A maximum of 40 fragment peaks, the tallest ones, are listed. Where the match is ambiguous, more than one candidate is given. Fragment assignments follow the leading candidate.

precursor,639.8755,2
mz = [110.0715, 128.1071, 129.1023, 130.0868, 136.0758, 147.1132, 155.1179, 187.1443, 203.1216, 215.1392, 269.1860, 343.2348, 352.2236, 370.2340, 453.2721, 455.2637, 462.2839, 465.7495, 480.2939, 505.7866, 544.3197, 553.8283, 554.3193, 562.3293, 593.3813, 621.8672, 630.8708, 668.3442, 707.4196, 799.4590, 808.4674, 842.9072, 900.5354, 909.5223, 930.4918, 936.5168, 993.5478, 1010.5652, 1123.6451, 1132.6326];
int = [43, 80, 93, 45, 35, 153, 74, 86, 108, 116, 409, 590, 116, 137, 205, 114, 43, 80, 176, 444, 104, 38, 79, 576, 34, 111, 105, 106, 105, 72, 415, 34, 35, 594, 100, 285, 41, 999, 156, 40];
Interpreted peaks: 110.0715 Imm-H, 128.1071 a1, 129.1023 y1-H2O, 130.0868 y1-NH3, 147.1132 y1, 187.1443 internal IT-CO, 215.1392 internal IT, 269.1860 b2, 343.2348 y3, 352.2236 b3-H2O, 370.2340 b3, 453.2721 b4-H2O, 455.2637 y8++, 462.2839 y4-H2O, 480.2939 y4, 505.7866 y9++, 554.3193 b5-H2O, 562.3293 y10++, 593.3813 y5, 630.8708 parent-H2O++, 707.4196 y6, 799.4590 b7, 808.4674 y7, 909.5223 y8, 936.5168 b8, 993.5478 y9-NH3, 1010.5652 y9, 1123.6451 y10, 1132.6326 b10
Top hit: [+42.0106]-IITTTNLHPVK [0.99]
Modifications: acetylation on the N-terminus; Elemental formula: C58H99N15O17; Calculated mass: 1277.7343 Da; Backbone bonds with an ion: 9 of 10; From protein: Ankyrin repeat and MYND domain-containing protein 2 (ANKMY2, Q8IV38); Observed mass: 1277.736 Da; Stretches of unproven order: P9-V10

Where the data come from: Species: Homo sapiens. Protease used: trypsin. For these spectra the fragmentation method was HCD.